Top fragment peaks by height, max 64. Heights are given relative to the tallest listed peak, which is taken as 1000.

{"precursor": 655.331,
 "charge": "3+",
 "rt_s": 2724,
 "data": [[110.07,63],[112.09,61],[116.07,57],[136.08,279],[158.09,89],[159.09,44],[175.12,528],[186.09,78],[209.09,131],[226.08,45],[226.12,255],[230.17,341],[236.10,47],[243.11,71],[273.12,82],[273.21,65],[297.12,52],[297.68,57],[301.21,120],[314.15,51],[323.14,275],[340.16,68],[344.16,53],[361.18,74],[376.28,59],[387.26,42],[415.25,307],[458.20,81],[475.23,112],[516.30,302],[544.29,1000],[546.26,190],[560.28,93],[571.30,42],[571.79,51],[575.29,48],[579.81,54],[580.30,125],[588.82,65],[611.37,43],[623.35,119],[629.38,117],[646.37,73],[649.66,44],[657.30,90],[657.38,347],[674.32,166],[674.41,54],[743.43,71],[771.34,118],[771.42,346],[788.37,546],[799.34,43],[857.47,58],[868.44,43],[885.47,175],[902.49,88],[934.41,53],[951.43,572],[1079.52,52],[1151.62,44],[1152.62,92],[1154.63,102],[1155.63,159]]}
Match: ANELNNK(+229.16)YNQANADR (confidence 99%)
Calculated monoisotopic mass: 1962.9711 Da
Explained intensity: 43%
Order not shown by the fragments: A1-N2, E3-K7, A13-D14
Interpreted peaks: 112.09 imm. R-NH3, 136.08 imm. Y, 158.09 a2, 175.12 y1, 186.09 b2, 230.17 cleaved tag, 273.12 y2-NH3, 297.12 b3-H2O, 314.15 int. NQA, 344.16 y3-NH3, 361.18 y3, 458.20 y4-NH3, 475.23 y4, 546.26 y5, 579.81 b8-H2O++, 580.30 b8-NH3++, 588.82 b8++, 649.66 precursor-NH3+++, 657.30 y6-NH3, 674.32 y6, 771.34 y7-NH3, 788.37 y7, 934.41 y8-NH3, 951.43 y8

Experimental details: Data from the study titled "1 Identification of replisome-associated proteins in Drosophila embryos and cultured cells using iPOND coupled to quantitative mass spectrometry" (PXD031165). Origin (species): Drosophila melanogaster. For digestion, trypsin was used. How were the ions fragmented? By HCD.